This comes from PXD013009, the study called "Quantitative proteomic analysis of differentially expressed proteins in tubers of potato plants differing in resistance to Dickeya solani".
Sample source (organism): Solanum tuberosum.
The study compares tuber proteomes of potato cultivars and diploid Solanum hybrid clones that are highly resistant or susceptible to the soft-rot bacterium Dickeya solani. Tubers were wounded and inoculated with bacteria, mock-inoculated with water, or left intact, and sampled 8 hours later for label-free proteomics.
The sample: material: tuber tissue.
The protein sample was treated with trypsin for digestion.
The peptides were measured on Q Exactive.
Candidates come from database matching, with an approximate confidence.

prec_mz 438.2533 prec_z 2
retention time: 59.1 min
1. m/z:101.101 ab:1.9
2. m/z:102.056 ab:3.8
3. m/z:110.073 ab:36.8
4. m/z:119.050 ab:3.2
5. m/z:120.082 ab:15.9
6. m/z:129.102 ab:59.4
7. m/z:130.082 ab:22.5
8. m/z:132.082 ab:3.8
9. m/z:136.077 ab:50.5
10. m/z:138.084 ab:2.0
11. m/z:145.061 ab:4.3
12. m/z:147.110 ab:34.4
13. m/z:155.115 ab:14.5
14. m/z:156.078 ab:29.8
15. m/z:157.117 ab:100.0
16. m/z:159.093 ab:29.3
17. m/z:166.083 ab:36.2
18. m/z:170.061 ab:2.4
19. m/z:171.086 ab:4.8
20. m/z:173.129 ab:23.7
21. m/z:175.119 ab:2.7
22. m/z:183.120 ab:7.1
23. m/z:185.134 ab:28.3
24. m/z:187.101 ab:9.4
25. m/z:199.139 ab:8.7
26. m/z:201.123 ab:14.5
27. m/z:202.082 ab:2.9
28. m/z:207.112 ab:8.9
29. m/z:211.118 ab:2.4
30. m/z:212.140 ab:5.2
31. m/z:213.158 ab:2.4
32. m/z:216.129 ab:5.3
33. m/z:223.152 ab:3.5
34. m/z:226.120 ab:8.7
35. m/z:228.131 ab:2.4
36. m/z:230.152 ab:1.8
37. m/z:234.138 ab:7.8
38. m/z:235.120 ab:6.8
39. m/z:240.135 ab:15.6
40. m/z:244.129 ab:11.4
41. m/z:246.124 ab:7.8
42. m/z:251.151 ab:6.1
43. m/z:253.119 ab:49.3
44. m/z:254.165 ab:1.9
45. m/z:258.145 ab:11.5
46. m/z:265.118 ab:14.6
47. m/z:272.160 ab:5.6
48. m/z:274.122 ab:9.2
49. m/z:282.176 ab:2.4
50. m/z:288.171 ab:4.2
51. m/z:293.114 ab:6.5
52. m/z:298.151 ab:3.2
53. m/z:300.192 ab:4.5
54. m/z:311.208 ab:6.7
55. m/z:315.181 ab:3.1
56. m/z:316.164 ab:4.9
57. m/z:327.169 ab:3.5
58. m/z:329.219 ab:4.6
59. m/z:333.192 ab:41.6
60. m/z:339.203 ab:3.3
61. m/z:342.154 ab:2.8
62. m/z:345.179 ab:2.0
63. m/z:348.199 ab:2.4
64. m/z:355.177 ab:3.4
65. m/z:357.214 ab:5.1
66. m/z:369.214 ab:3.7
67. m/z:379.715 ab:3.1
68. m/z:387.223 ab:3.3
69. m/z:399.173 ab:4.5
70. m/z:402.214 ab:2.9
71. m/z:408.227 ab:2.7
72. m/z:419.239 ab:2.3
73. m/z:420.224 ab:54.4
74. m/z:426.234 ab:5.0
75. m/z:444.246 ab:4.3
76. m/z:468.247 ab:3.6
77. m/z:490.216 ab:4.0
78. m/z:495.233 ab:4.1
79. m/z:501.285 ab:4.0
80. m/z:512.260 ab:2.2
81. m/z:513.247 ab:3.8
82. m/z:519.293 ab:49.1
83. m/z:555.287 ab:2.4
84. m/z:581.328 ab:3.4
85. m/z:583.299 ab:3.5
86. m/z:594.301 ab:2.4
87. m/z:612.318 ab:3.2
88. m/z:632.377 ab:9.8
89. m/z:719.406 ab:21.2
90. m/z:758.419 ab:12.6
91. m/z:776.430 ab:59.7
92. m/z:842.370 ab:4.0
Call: VGSIVSWK, confident, 99%
PTMs: none | Monoisotopic mass: 874.4913 Da | Error: +0.9 ppm | Explained intensity: 38% | Bonds covered: 6 of 7 | Neutral mass: 874.492 Da | Residues whose order the peaks leave open: W7-K8
Annotation: 129.10 (a2), 159.09 (W immonium), 226.12 (b3-H2O), 240.14 (GSI-H2O internal), 244.13 (b3), 258.15 (GSI internal), 300.19 (SIV internal), 315.18 (y2-H2O), 316.16 (y2-NH3), 329.22 (a4), 333.19 (y2), 339.20 (b4-H2O), 357.21 (b4), 379.72 (y7-H2O^2+), 387.22 (SIVS internal), 402.21 (y3-H2O), 420.22 (y3), 501.29 (y4-H2O), 519.29 (y4), 632.38 (y5), 719.41 (y6), 758.42 (y7-H2O), 776.43 (y7)